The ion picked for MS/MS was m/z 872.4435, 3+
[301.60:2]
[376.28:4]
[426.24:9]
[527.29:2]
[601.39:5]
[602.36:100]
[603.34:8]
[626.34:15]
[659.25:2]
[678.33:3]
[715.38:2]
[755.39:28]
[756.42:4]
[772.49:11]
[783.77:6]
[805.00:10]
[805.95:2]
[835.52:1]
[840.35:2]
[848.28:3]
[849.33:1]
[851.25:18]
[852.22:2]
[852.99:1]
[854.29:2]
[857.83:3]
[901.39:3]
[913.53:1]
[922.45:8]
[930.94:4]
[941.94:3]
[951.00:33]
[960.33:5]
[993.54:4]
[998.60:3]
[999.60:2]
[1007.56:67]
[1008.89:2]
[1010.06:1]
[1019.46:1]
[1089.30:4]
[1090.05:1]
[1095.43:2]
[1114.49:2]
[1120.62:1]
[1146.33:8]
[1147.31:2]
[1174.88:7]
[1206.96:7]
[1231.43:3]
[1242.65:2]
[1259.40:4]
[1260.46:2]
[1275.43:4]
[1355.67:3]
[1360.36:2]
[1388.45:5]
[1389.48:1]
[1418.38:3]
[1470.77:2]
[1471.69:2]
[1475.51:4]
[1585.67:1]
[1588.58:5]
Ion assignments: 602.36 (y3), 1007.56 (b16^2+), 951.00 (b15^2+), 755.39 (b5), 626.34 (b4), 772.49 (y5), 426.24 (b2), 603.34 (y3 13C), 376.28 (y1), 756.42 (b5 13C), 930.94 (y14^2+), 1355.67 (b10), 857.83 (b13^2+), 998.60 (b16-H2O^2+), 941.94 (b15-H2O^2+), 901.39 (y6), 301.60 (y3^2+), 1114.49 (b8), 1242.65 (b9), 1470.77 (b11), 527.29 (b3), 715.38 (y4), 1471.69 (b11 13C), 1585.67 (b12)
Peptide matches: {"(tmt)-PVTVEPM(ox)DQLDDEEGLPEK(tmt)": 0.99}
Mods: a TMT 6/10/11-plex tag on the N-terminus, oxidation on M7 and a TMT 6/10/11-plex tag on K19; Error: -0.1 ppm; Protein's organism: Homo sapiens; Observed mass: 2614.309 Da

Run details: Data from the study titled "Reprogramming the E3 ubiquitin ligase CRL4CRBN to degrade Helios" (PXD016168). Species sampled: Homo sapiens. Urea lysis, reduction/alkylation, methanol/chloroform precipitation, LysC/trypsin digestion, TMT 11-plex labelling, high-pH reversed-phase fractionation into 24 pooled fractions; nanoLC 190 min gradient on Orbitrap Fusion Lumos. Sample conditions: run type: fraction series; strain: Jurkat; material: cells; health: T-cell acute lymphoblastic leukemia cell line; time: 4 hours; tmt channels: vehicle (DMSO) x3, ALV1 1 µM, ALV2 1 µM; fraction: 6. Proteins were digested with trypsin. Peptides were fragmented with CID and the spectra were recorded on Orbitrap Fusion Lumos. Low-resolution MS/MS; allow 0.5 m/z on fragment masses.